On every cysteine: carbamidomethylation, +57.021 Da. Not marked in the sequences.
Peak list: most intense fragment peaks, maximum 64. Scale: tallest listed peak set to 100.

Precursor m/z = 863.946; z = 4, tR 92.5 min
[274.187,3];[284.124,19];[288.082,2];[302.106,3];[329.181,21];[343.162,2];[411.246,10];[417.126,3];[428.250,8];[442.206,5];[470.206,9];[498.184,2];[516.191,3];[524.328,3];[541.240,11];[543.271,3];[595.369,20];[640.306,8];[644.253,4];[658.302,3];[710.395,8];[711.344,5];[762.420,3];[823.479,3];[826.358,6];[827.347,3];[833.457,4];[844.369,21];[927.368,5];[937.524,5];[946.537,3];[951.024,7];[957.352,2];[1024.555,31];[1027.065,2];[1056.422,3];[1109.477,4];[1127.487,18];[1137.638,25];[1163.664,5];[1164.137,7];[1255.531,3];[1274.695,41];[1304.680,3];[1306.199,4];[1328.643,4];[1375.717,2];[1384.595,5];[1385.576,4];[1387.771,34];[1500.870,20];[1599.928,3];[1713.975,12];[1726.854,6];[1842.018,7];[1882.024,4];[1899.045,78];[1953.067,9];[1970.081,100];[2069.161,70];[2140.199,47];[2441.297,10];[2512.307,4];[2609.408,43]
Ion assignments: {"274.187": "y2", "411.246": "y3", "524.328": "y4", "595.369": "y5", "710.395": "y6", "823.479": "y7", "937.524": "y8", "1024.555": "y9", "1137.638": "y10", "1274.695": "y11", "1387.771": "y12", "1500.870": "y13", "1599.928": "y14", "1713.975": "y15", "1842.018": "y16", "1899.045": "y17", "1970.081": "y18", "2069.161": "y19", "2140.199": "y20", "2441.297": "y22", "2512.307": "y23", "2609.408": "y24", "329.181": "b3", "428.250": "b4", "543.271": "b5", "658.302": "b6", "844.369": "b8", "1127.487": "b11", "1384.595": "b13", "1882.024": "y17-NH3", "1953.067": "y18-NH3", "826.358": "b8-H2O", "827.347": "b8-NH3", "1109.477": "b11-H2O", "284.124": "internal GEP", "288.082": "internal DDG", "343.162": "internal QVD", "417.126": "internal DDGE", "470.206": "internal PADW", "541.240": "internal PADWA", "640.306": "internal PADWAV"}
Possible sequences:
  SLQVDDGEPADWAVAGQNVILHLSNIDAIHVR	0.99
Chemical formula: C151H238N44O49; Bonds covered: 27 of 31; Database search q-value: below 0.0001; Species: Sordaria macrospora; Neutral mass: 3451.755 Da; Stretches of unproven order: S1-Q3, G7-E8, V31-R32

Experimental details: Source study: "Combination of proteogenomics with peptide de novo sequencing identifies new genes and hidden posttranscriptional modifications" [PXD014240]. The analysed material came from Sordaria macrospora. Sample details: strain: R19027 (wild type); genotype: wild type; genome: PRJNA391581; material: mycelium; time: 7 days; medium: BMM liquid medium; method: trypsin digestion, pH 8. Digestion protease: trypsin.